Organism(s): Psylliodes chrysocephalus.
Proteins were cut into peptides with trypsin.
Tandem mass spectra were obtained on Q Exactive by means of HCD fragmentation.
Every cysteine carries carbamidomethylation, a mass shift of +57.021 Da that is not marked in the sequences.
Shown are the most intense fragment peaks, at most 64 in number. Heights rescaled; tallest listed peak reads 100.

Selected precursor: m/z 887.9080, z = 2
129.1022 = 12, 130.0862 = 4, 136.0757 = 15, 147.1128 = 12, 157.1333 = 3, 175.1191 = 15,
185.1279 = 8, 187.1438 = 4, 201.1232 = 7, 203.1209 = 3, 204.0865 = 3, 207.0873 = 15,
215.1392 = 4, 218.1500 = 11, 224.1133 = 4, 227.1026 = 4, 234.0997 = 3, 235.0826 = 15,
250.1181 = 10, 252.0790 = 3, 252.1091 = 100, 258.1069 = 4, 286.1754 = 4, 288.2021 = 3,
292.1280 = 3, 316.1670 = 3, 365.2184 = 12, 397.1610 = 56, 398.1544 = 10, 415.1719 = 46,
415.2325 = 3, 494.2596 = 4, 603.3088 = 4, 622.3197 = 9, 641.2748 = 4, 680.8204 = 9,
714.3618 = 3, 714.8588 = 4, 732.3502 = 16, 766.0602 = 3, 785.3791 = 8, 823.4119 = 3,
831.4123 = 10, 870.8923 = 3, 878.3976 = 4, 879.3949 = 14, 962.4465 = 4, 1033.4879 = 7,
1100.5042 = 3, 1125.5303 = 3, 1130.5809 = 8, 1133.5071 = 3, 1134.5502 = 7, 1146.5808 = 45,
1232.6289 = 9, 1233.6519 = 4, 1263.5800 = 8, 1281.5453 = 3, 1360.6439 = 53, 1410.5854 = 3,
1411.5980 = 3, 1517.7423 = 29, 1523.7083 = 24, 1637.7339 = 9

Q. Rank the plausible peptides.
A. HNYPETFTYQEFAK
Estimated confidence: 99%

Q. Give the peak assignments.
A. 147.1128 (y(1)+ +K) | 218.1500 (y(2)+ +A) | 365.2184 (y(3)+ +F) | 494.2596 (y(4)+ +E) | 622.3197 (y(5)+ +Q) | 785.3791 (y(6)+ +Y) | 1033.4879 (y(8)+ +FT) | 1134.5502 (y(9)+ +T) | 1263.5800 (y(10)+ +E) | 1360.6439 (y(11)+ +P) | 680.8204 (y(11)++) | 1523.7083 (y(12)+ +Y) | 1637.7339 (y(13)+ +N) | 252.1091 (b(2)+ +HN) | 415.1719 (b(3)+ +Y) | 641.2748 (b(5)+ +PE) | 1281.5453 (b(10)+) | 1410.5854 (b(11)+ +E) | 129.1022 (y(1)-H2O+) | 130.0862 (y(1)-NH3+) | 201.1232 (y(2)-NH3+) | 234.0997 (b(2)-H2O+) | 235.0826 (b(2)-NH3+) | 397.1610 (b(3)-H2O+) | 224.1133 (a(2)+) | 879.3949 (p-NH3++) | 227.1026 (int PE) | 258.1069 (int QE) | 292.1280 (int YQ) | 136.0757 (Y immonium) | 1411.5980 (b(11)+ 13C)

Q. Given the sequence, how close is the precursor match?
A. Calculated m/z 887.9072 implies an error of +0.9 ppm.

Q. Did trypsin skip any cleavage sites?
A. None were missed.

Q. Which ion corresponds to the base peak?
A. m/z 252.1091 is labelled b(2)+, which refers to the first 2 residues (HN), charge 1+.

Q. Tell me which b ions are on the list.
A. b2, b3, b5, b10 and b11.